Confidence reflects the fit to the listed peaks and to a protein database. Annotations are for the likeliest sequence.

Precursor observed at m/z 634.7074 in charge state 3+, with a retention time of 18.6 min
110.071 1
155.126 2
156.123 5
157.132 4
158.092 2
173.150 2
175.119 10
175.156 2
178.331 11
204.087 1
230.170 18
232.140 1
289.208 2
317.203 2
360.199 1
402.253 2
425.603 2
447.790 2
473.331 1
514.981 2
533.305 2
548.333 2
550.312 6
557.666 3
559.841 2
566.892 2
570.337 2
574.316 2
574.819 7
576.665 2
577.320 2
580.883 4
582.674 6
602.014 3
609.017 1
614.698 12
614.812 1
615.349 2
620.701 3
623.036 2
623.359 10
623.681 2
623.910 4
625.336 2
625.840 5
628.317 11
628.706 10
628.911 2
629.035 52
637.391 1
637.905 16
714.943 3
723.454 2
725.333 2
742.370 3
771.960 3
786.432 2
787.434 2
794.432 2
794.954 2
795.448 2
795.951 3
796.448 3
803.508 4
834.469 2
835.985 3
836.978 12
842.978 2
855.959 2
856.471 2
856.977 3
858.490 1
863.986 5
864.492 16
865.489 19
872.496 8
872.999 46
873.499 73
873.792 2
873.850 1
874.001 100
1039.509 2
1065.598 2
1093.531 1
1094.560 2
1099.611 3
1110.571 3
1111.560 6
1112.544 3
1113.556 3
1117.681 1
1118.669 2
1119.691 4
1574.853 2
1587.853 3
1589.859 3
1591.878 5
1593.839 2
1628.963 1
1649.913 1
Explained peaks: 158.092 = y1-NH3, 175.119 = y1, 230.170 = whole tag, 232.140 = y2, 289.208 = a1, 317.203 = b1, 360.199 = y3, 402.253 = b3^2, 550.312 = y8^2, 580.883 = b4^2, 628.317 = y6, 628.706 = p-H2O^3, 628.911 = b5-H2O^2, 629.035 = p-NH3^3, 637.905 = b5^2, 714.943 = b7^2, 725.333 = y7-NH3, 742.370 = y7, 771.960 = b8^2, 803.508 = b3, 835.985 = b9^2, 864.492 = b10^2, 1099.611 = y8
Top candidate: (tmt)-SK(tmt)EK(tmt)NPGNQGR
Certainty: 0.99
Modifications: a TMT 6/10/11-plex tag on the N-terminus, a TMT 6/10/11-plex tag on K2 and a TMT 6/10/11-plex tag on K4
Matched intensity: 28%
Source protein: Transport and Golgi organization protein 1 homolog (MIA3, Q5JRA6)
Protein positions: 742-752
Protein's organism: Homo sapiens
Measured neutral mass: 1901.100 Da

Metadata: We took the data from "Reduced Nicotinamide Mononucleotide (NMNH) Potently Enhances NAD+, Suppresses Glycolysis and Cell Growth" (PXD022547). Sample: Homo sapiens. Sample details: material: cultured cells. The peptides result from digestion with trypsin. Note that the data were acquired on Orbitrap Fusion Lumos with HCD fragmentation.